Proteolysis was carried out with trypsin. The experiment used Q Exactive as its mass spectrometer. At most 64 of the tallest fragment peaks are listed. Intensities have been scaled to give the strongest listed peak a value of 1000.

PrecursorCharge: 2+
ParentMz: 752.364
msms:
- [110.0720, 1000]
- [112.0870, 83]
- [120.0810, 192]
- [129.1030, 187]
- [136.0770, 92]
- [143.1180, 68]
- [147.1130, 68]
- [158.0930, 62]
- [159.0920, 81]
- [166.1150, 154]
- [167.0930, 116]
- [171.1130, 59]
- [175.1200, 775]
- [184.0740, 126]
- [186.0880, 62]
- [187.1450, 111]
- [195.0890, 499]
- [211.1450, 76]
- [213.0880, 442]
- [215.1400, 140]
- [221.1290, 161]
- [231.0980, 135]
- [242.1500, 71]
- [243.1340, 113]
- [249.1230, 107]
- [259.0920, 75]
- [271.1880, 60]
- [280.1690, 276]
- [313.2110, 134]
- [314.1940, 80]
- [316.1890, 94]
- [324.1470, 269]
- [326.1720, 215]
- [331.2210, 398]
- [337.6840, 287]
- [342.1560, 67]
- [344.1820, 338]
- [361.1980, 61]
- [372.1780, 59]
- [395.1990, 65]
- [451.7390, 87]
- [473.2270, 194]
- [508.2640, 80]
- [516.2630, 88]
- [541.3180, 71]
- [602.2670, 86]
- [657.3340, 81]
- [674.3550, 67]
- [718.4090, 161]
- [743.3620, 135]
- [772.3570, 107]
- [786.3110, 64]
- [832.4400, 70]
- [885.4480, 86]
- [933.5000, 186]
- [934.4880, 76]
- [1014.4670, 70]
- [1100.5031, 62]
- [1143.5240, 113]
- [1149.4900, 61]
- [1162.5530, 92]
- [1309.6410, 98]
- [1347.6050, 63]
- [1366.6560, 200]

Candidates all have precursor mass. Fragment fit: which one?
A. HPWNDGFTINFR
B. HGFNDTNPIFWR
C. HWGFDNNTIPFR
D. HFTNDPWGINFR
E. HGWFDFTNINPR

B
Matches among the b and y ions: 2 for A, 13 for B, 3 for C, 2 for D and 4 for E.

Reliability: 0.99
Matched peaks: imm. H at 110.07 | imm. R-17 at 112.09 | imm. F at 120.08 | y_1-17 at 158.09 | imm. W at 159.09 | a_2 at 167.09 | y_1 at 175.12 | b_2 at 195.09 | internal PI at 211.15 | b_3-18 at 324.15 | b_3 at 342.16 | y_2 at 361.20 | y_3 at 508.26 | y_5 at 718.41 | precursor-18(2+) at 743.36 | b_7 at 786.31 | y_6 at 832.44 | y_7 at 933.50 | b_10 at 1143.52 | y_9 at 1162.55 | y_10 at 1309.64 | y_11 at 1366.66